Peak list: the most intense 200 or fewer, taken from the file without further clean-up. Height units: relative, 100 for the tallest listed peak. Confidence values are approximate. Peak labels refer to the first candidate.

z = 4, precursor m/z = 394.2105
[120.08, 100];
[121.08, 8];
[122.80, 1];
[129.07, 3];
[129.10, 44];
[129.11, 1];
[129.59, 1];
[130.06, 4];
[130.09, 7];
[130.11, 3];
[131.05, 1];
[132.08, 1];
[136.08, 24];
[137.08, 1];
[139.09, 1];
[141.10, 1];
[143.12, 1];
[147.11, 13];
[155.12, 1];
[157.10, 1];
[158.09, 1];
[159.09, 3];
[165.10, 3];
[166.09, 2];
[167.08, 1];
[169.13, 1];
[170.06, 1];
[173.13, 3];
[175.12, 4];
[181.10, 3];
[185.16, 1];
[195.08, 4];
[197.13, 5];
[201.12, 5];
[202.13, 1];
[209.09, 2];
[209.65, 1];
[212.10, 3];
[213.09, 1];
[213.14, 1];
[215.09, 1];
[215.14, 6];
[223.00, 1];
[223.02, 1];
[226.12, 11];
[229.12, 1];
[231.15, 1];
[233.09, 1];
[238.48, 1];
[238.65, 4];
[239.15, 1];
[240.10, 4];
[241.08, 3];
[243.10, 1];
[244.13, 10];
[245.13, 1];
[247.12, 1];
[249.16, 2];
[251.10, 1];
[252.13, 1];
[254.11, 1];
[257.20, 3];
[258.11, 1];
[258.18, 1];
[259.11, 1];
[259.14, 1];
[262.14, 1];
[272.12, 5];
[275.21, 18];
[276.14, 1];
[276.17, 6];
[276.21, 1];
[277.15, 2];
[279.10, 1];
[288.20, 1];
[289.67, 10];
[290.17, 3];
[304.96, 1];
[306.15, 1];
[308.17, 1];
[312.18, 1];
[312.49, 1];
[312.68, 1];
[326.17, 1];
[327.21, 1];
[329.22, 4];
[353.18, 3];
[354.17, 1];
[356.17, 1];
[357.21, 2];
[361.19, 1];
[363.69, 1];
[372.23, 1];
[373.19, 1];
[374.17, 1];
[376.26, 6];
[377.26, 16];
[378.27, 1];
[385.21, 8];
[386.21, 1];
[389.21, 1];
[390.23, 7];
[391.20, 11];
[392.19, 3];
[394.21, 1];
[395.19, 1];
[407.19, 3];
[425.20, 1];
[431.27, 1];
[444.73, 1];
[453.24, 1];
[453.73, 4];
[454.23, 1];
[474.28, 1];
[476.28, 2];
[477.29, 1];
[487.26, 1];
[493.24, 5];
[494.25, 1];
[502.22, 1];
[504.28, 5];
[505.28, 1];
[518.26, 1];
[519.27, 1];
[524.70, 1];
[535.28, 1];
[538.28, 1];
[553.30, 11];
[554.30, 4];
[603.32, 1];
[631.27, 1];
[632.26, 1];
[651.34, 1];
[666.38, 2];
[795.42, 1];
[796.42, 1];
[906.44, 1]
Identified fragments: 120.08 = imm. F, 121.08 = imm. F iso1, 129.10 = y1-H2O, 129.59 = y2-NH3 2+, 130.09 = y1-NH3, 136.08 = imm. Y, 137.08 = imm. Y iso1, 147.11 = y1, 201.12 = internal DI-CO, 202.13 = internal DI-CO iso1, 229.12 = internal DI, 240.10 = internal QE-H2O, 244.13 = b4-NH3 2+, 251.10 = internal YD-CO, 257.20 = y2-H2O, 258.11 = internal QE, 258.18 = y2-NH3, 259.14 = b2-NH3, 275.21 = y2, 276.17 = b2, 277.15 = y4 2+, 279.10 = internal YD, 357.21 = internal KDI, 372.23 = y3-H2O, 373.19 = b3-H2O, 374.17 = b3-NH3, 389.21 = y6-H2O 2+, 390.23 = y3, 391.20 = b3, 394.21 = prec 4+, 407.19 = internal YDK, 453.24 = y7-H2O 2+, 453.73 = y7-NH3 2+, 454.23 = y7-NH3 2+ iso1, 476.28 = a4, 477.29 = a4 iso1, 487.26 = b4-NH3, 504.28 = b4, 505.28 = b4 iso1, 518.26 = internal IFQE, 535.28 = y4-H2O, 553.30 = y4, 554.30 = y4 iso1, 651.34 = b5, 666.38 = y5, 795.42 = y6, 796.42 = y6 iso1
Best match: FKDIFQEIYDKK
Match confidence: firm, 99%
Modifications: none | Theoretical neutral mass: 1572.8188 Da | Explained intensity: 63% | Source protein: Isocitrate dehydrogenase [NADP] cytoplasmic (Idh1, O88844) | Organism: Mus musculus | Observed mass: 1572.813 Da | Residues whose order the peaks leave open: F1-K2

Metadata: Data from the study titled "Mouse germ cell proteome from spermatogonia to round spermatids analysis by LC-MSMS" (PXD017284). Derived from Mus musculus. Experimental condition: material: male germ cells; fraction: fraction 4. The digesting enzyme was trypsin. Instrument and fragmentation method: Q Exactive HF, HCD.